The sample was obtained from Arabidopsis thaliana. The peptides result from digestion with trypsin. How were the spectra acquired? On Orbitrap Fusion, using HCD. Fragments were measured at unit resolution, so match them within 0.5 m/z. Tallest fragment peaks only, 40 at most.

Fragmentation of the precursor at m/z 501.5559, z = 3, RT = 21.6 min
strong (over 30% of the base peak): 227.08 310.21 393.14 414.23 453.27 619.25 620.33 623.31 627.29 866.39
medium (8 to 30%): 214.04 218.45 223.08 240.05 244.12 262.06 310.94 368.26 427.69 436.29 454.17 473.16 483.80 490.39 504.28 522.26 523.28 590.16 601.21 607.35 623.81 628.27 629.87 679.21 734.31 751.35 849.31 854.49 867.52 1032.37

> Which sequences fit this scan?
EQGRPGSGDPEMDK - 0.99

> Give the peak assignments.
* 240.05 = b2-H2O
* 244.12 = y2-H2O
* 262.06 = y2
* 310.21 = y5²⁺
* 393.14 = y3
* 453.27 = b4-H2O
* 454.17 = b4-H2O iso1
* 504.28 = y4-H2O
* 522.26 = y4
* 601.21 = y5-H2O
* 607.35 = b6-H2O
* 619.25 = y5
* 620.33 = y5 iso1
* 623.31 = y12²⁺
* 734.31 = y6
* 751.35 = b8-H2O
* 866.39 = b9-H2O
* 867.52 = b9-H2O iso1
* 1032.37 = y10

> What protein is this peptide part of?
tRNA pseudouridine(55) synthase (F18O22_250, Q9LY83), residues 103 to 116; number of other genes with the same peptide: 3.

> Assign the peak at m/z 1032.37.
m/z 1032.37 corresponds to y10, i.e. the last 10 residues (PGSGDPEMDK), charge 1+.